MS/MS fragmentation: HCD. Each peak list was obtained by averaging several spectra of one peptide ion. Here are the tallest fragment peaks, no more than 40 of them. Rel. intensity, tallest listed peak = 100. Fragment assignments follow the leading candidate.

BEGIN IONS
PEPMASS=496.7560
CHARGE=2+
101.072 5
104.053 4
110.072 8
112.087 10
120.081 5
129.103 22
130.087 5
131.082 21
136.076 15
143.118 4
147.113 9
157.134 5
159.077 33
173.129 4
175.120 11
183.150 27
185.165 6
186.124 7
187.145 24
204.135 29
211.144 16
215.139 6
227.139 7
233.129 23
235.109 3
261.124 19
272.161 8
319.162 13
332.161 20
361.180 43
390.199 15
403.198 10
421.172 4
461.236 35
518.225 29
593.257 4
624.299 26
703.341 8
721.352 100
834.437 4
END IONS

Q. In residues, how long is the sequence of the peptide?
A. Number of residues: 10.

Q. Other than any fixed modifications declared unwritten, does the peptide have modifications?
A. No modifications to list.

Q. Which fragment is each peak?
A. 147.113 [y1 +K]; 204.135 [y2 +G]; 319.162 [y3 +D]; 390.199 [y4 +A]; 461.236 [y5 +A]; 624.299 [y6 +Y]; 721.352 [y7 +P]; 361.180 [y7++]; 834.437 [y8 +I]; 159.077 [b2 +SA]; 272.161 [b3 +I]; 129.103 [y1-H2O]; 130.087 [y1-NH3]; 186.124 [y2-H2O]; 703.341 [y7-H2O]; 131.082 [a2]; 183.150 [internal IP-CO]; 211.144 [internal IP]; 233.129 [internal PY-CO]; 235.109 [internal YA]; 261.124 [internal PY]; 332.161 [internal PYA]; 403.198 [internal PYAA]; 421.172 [internal YAAD]; 518.225 [internal PYAAD]; 136.076 [immonium Y]

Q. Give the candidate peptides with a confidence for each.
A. SAIPYAADGK
Probability: 0.99

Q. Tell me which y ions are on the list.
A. y1, y2, y3, y4, y5, y6, y7 and y8.

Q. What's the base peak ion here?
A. The signal at m/z 721.352 is annotated y7: the last 7 residues (PYAADGK), charge 1+.

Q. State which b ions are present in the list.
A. b2 and b3.

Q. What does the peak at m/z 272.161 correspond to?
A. That peak, m/z 272.161, is b3: the first 3 residues (SAI), charge 1+.